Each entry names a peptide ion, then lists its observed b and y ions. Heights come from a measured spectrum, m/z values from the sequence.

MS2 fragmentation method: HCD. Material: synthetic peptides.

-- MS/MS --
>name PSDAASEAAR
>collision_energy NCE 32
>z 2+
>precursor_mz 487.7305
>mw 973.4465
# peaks
175.1190; 9 <y1> | 185.0921; 4 <b2> | 246.1561; 23 <y2> | 300.1190; 3 <b3> | 371.1561; 16 <b4> | 442.1932; 9 <b5> |
446.2358; 13 <y4> | 529.2253; 4 <b6> | 533.2678; 39 <y5> | 604.3049; 59 <y6> | 729.3050; 1 <b8> | 800.3421; 1 <b9> |
877.4010; 100 <y9>

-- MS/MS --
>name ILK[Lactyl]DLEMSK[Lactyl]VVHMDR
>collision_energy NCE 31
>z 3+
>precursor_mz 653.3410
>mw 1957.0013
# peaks
175.1190; 100 <y1> | 227.1754; 36 <b2> | 279.6263; 15 <y4++> | 290.1459; 16 <y2> | 329.1605; 21 <y5++> | 421.1864; 41 <y3> |
427.2915; 24 <b3> | 522.2687; 12 <y8++> | 558.2453; 100 <y4> | 587.7890; 6 <y9++> | 652.3103; 18 <y10++> | 657.3137; 41 <y5> |
708.8524; 19 <y11++> | 756.3821; 41 <y6> | 766.3658; 50 <y12++> | 784.4451; 2 <b6> | 866.4238; 32 <y13++> | 892.4521; 25 <b14++> |
922.9659; 4 <y14++> | 956.4982; 25 <y7> | 1002.5176; 9 <b8> | 1043.5303; 54 <y8> | 1416.6974; 9 <y11> | 1531.7244; 14 <y12> |
1537.8295; 5 <b12>

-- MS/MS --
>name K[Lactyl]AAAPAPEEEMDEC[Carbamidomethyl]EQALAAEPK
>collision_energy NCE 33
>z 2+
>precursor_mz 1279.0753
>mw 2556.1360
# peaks
244.1656; 50 <y2> | 272.1605; 26 <b2> | 343.1976; 100 <b3> | 373.2082; 9 <y3> | 414.2347; 21 <b4> | 515.2824; 7 <y5> |
582.3246; 8 <b6> | 827.4622; 8 <y8> | 956.5048; 8 <y9>

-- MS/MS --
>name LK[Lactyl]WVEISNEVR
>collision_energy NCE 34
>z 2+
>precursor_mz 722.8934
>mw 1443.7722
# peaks
175.1190; 15 <y1> | 274.1874; 8 <y2> | 314.2074; 43 <b2> | 403.2299; 1 <y3> | 500.2867; 12 <b3> | 517.2729; 3 <y4> |
599.3552; 2 <b4> | 604.3049; 15 <y5> | 666.3513; 1 <y10++> | 717.3890; 20 <y6> | 728.3978; 1 <b5> | 846.4316; 41 <y7> |
945.5000; 48 <y8> | 1131.5793; 100 <y9> | 1331.6954; 2 <y10>

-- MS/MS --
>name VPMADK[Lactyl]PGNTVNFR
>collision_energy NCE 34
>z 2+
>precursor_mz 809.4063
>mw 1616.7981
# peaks
175.1190; 76 <y1> | 197.1284; 19 <b2> | 714.3491; 11 <b6> | 807.4108; 11 <y7> | 904.4636; 100 <y8> | 1104.5796; 35 <y9> |
1219.6066; 22 <y10> | 1290.6437; 27 <y11> | 1421.6842; 11 <y12>

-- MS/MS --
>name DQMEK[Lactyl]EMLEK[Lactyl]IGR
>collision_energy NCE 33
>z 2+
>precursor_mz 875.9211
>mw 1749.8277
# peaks
175.1190; 100 <y1> | 232.1404; 36 <y2> | 244.0928; 91 <b2> | 345.2245; 32 <y3> | 545.3406; 24 <y4> | 918.5077; 37 <y7> |
1047.5503; 50 <y8>

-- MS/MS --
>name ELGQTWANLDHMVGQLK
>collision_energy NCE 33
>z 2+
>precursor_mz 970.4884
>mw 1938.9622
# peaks
147.1128; 100 <y1> | 243.1339; 72 <b2> | 445.2769; 45 <y4> | 544.3453; 30 <y5> | 675.3858; 31 <y6> | 812.4447; 52 <y7> |
1040.5558; 28 <y9> | 1154.5986; 28 <y10> | 1225.6357; 49 <y11> | 1411.7151; 29 <y12>

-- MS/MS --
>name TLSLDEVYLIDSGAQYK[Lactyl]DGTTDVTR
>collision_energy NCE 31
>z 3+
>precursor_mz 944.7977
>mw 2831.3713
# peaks
175.1190; 67 <y1> | 215.1390; 8 <b2> | 276.1666; 38 <y2> | 296.1585; 2 <y5++> | 302.1711; 21 <b3> | 375.2350; 44 <y3> |
490.2620; 18 <y4> | 530.2820; 11 <b5> | 532.7646; 15 <y9++> | 591.3097; 21 <y5> | 678.3255; 11 <y11++> | 692.3574; 7 <y6> |
749.3788; 100 <y7> | 758.3931; 38 <b7> | 864.4058; 86 <y8> | 921.4564; 35 <b8> | 1034.5404; 10 <b9> | 1064.5219; 50 <y9> |
1147.6245; 19 <b10> | 1172.0656; 6 <b21++> | 1227.5852; 78 <y10> | 1229.5790; 11 <b22++> | 1262.6515; 21 <b11> | 1349.6835; 12 <b12> |
1355.6438; 13 <y11> | 1483.7023; 5 <y13> | 1570.7344; 4 <y14> | 1685.7614; 12 <y15>